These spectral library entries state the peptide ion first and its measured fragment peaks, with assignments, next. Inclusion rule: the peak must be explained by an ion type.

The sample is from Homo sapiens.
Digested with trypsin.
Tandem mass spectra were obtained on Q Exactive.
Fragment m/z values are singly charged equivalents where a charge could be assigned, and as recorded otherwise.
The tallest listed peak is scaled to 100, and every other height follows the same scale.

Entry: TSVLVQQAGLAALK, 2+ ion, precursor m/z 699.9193
147.112 21 y_1
185.164 8 VL-CO internal
189.086 10 b_2
213.159 11 VL internal
228.134 6 VQ internal
242.149 5 AGL internal
270.143 62 b_3-H2O
288.155 54 b_3
331.235 10 y_3
373.245 9 a_4
383.231 8 b_4-H2O
401.239 34 b_4
402.269 10 y_4
482.293 8 b_5-H2O
500.306 6 b_5
572.377 30 y_6
643.414 30 y_7
754.450 7 y_8-NH3
771.471 32 y_8
882.501 46 y_9-NH3
899.525 80 y_9
998.599 100 y_10
1111.670 44 y_11
Estimated confidence: 99%

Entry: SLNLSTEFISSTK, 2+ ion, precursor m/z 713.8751
173.128 59 a_2
183.112 8 b_2-H2O
200.138 12 LN-CO internal
201.123 31 b_2
228.133 41 LN internal
315.166 37 b_3
422.225 27 y_4
682.377 11 y_6
912.471 25 y_8
999.496 100 y_9
1112.586 25 y_10
1226.622 29 y_11
Estimated confidence: 99%

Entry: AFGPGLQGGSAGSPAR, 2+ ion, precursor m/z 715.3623
155.081 10 GP internal
158.093 2 y_1-NH3
175.119 11 y_1
191.117 10 a_2
212.102 9 GPG internal
229.129 4 y_2-NH3
246.156 5 y_2
268.164 4 PGL internal
276.135 3 b_3
325.186 3 GPGL internal
343.208 10 y_3
396.225 5 PGLQ internal
453.249 3 PGLQG internal
487.258 5 y_5
500.764 2 y_11^2
558.301 3 y_6
645.334 4 y_7
671.353 4 b_7
679.843 3 y_15^2
702.353 15 y_8
759.375 100 y_9
870.412 9 y_10-NH3
887.432 90 y_10
1000.516 10 y_11
1057.539 16 y_12
1154.592 95 y_13
1211.613 77 y_14
Estimated confidence: 99%

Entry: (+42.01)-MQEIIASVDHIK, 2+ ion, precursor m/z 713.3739
146.062 5 a_1
147.112 2 y_1
174.057 22 b_1
185.127 3 IA internal
215.137 3 EI-CO internal
230.112 3 QE-CO internal
240.097 2 QE-H2O internal
243.132 4 EI internal
258.108 49 QE internal
302.115 58 b_2
356.217 4 EII internal
371.191 5 QEI internal
397.257 9 y_3
431.158 83 b_3
439.193 5 SVDH internal
512.281 5 y_4
544.241 24 b_4
657.326 4 b_5
698.384 30 y_6
751.407 6 y_7-H2O
769.416 69 y_7
882.499 100 y_8
995.586 42 y_9
1124.632 20 y_10
1234.671 21 y_11-H2O
Estimated confidence: 99%